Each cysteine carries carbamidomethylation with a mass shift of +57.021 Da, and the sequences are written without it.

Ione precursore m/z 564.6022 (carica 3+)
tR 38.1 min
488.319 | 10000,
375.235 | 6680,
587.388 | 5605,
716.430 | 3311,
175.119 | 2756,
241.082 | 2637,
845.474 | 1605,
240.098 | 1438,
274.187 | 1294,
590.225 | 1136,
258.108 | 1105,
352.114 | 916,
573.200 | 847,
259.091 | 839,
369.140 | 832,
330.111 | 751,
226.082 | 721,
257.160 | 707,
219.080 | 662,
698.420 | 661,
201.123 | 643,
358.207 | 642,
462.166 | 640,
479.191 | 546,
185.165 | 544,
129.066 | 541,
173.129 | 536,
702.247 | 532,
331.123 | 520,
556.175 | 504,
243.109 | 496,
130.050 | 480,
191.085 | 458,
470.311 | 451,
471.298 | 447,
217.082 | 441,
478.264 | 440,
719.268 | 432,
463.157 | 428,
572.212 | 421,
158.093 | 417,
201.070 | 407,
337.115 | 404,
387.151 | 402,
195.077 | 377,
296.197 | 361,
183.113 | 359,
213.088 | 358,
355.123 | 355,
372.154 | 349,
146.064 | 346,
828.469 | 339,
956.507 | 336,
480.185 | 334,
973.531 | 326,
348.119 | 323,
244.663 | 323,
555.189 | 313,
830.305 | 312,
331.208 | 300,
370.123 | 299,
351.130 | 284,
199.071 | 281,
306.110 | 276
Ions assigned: [(175.119, "y1+ +R"), (274.187, "y2+ +V"), (375.235, "y3+ +T"), (488.319, "y4+ +I"), (244.663, "y4++"), (587.388, "y5+ +V"), (716.430, "y6+ +E"), (845.474, "y7+ +E"), (973.531, "y8+ +Q"), (219.080, "b2+ +MS"), (348.119, "b3+ +E"), (462.166, "b4+ +N"), (590.225, "b5+ +Q"), (719.268, "b6+ +E"), (158.093, "y1-NH3+"), (257.160, "y2-NH3+"), (358.207, "y3-NH3+"), (470.311, "y4-H2O+"), (698.420, "y6-H2O+"), (956.507, "y8-NH3+"), (478.264, "y8-H2O++"), (201.070, "b2-H2O+"), (330.111, "b3-H2O+"), (572.212, "b5-H2O+"), (573.200, "b5-NH3+"), (702.247, "b6-NH3+"), (830.305, "b7-NH3+"), (191.085, "a2+"), (173.129, "int(TV-CO)"), (183.113, "int(TV-H2O)"), (199.071, "int(SE-H2O)"), (201.123, "int(TV)"), (217.082, "int(SE)"), (240.098, "int(QE-H2O)"), (241.082, "int(EE-H2O)"), (243.109, "int(NQ)"), (258.108, "int(QE)"), (259.091, "int(EE)"), (331.123, "int(SEN)"), (369.140, "int(EQE-H2O)"), (372.154, "int(ENQ)"), (387.151, "int(EQE)")]
Proposed sequence: MSENQEQEEVITVR, high, 99%
Chemical formula: C68H114N20O28S
Theoretical neutral mass: 1690.7832 Da
Taxon: Homo sapiens
Neutral mass: 1690.785 Da
Residues the ladder does not order: M1-S2

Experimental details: This one is from Homo sapiens. The enzyme used for digestion was trypsin. The fragmentation method was HCD.